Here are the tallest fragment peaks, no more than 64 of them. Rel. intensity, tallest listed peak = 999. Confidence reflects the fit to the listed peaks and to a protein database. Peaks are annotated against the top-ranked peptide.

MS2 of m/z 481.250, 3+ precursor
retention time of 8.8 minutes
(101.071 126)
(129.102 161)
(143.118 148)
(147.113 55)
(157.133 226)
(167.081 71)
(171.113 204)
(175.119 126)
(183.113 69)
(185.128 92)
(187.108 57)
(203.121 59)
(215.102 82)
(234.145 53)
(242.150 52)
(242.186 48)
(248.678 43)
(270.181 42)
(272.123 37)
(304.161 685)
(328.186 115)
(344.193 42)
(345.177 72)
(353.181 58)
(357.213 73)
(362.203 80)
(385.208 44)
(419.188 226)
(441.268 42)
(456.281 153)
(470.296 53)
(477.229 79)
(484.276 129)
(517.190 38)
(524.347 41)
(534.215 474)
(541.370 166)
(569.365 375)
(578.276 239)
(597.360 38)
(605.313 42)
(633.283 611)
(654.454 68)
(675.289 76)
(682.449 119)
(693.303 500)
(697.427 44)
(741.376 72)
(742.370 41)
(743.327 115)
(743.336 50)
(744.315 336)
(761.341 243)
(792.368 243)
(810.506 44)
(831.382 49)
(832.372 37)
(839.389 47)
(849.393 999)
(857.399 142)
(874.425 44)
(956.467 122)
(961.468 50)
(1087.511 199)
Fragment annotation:
147.113	y1 +K
605.313	y5
742.370	y6 +H
857.399	y7 +D
956.467	y8 +V
1087.511	y9 +M
185.128	b2 +AL
129.102	y1-18
345.177	y3-18
839.389	y7-18
157.133	a2
Best candidate: ALAVMVDHLESEK
Match probability: 90%
Modifications: none
Molecular formula: C62H104N16O21S
Cleavages seen: 7 of 12
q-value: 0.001
Observed mass: 1440.728 Da

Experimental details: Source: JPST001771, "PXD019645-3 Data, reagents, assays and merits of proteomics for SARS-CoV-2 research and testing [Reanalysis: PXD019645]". The sample: material: cells. The digest was prepared with trypsin. Analysis was carried out on Orbitrap Fusion Lumos.